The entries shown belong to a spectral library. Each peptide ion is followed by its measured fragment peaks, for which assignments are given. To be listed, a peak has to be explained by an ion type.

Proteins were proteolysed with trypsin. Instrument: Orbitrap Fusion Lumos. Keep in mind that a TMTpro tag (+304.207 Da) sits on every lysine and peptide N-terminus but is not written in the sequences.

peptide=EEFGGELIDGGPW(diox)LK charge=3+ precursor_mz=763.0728
> 187.071 / 9% [internal GE]
> 288.133 / 7% [internal PW(diox)-CO]
> 305.214 / 8% [intact tag]
> 316.129 / 10% [internal PW(diox)]
> 373.150 / 10% [internal GPW(diox)]
> 440.265 / 27% [y4++]
> 451.319 / 100% [y1+]
> 563.300 / 23% [b2+]
> 564.402 / 29% [y2+]
> 710.364 / 19% [b3+]
> 767.391 / 13% [b4+]
> 782.472 / 12% [y3+]
> 824.409 / 21% [b5+]
> 879.523 / 28% [y4+]
> 925.452 / 13% [a6+]
> 953.451 / 81% [b6+]
> 993.565 / 9% [y6+]
> 994.563 / 10% [y6+ 13C]
> 1066.535 / 32% [b7+]
> 1108.593 / 14% [y7+]
> 1179.620 / 6% [b8+]
> 1294.647 / 6% [b9+]
Match confidence: 90%

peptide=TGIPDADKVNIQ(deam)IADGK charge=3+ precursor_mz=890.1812
> 305.214 / 24% [intact tag]
> 406.262 / 24% [b1+]
> 451.319 / 19% [y1+]
> 463.282 / 35% [b2+]
> 508.340 / 87% [y2+]
> 548.371 / 53% [a3+]
> 576.366 / 100% [b3+]
> 623.367 / 34% [y3+]
> 694.403 / 43% [y4+]
> 703.909 / 28% [b8++]
> 753.440 / 21% [b9++]
> 788.446 / 29% [b5+]
> 807.487 / 25% [y5+]
> 810.464 / 40% [b10++]
> 848.018 / 22% [y10++]
> 867.006 / 18% [b11++]
> 884.509 / 17% [prec-NH3+++]
> 931.527 / 32% [b12++]
> 936.531 / 27% [y6+]
> 941.052 / 24% [y12++]
> 974.501 / 28% [b7+]
> 988.071 / 12% [b13++]
> 1047.088 / 30% [y14++]
> 1049.617 / 12% [y7+]
> 1081.104 / 10% [b15++]
> 1081.599 / 16% [b15++ 13C]
> 1163.660 / 20% [y8+]
Match confidence: 99%